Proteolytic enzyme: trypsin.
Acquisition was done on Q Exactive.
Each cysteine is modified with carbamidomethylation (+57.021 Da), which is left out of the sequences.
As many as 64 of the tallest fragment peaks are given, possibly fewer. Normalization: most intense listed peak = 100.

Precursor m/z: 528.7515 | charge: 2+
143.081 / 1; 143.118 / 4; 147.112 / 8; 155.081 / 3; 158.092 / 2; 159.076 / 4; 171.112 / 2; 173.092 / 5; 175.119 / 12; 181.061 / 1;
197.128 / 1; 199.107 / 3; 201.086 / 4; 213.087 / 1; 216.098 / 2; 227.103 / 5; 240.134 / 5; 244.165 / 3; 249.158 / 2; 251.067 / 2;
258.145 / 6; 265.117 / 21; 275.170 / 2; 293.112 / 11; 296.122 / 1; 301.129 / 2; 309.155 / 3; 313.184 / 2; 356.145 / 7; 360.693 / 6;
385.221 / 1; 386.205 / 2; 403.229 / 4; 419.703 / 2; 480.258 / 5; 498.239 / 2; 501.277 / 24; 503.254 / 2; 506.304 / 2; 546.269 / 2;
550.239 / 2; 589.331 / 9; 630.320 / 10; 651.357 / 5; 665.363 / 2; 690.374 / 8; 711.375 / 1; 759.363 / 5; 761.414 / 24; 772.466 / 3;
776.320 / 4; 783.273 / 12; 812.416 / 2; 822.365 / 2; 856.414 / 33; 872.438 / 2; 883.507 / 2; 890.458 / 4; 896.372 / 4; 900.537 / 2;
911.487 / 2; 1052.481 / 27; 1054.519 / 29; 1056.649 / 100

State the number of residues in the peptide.
Peptide length = 10 residues.

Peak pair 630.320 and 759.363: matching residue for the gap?
The gap is 129.043, which matches glutamate (E), residue mass 129.043.

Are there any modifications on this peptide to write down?
No.

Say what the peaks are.
175.119 = y1; 501.277 = y5; 630.320 = y6; 759.363 = y7; 856.414 = y8; 201.086 = b2; 158.092 = y1-NH3; 419.703 = y8-H2O^2+; 173.092 = a2; 356.145 = internal-EPE

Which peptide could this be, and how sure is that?
AEPEEPGATR (secure)

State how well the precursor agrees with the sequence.
Computed m/z 528.7515, giving +0.1 ppm error.

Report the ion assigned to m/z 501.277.
m/z 501.277, ion y5, the last 5 residues (PGATR), charge 1+.

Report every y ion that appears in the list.
y1, y5, y6, y7 and y8.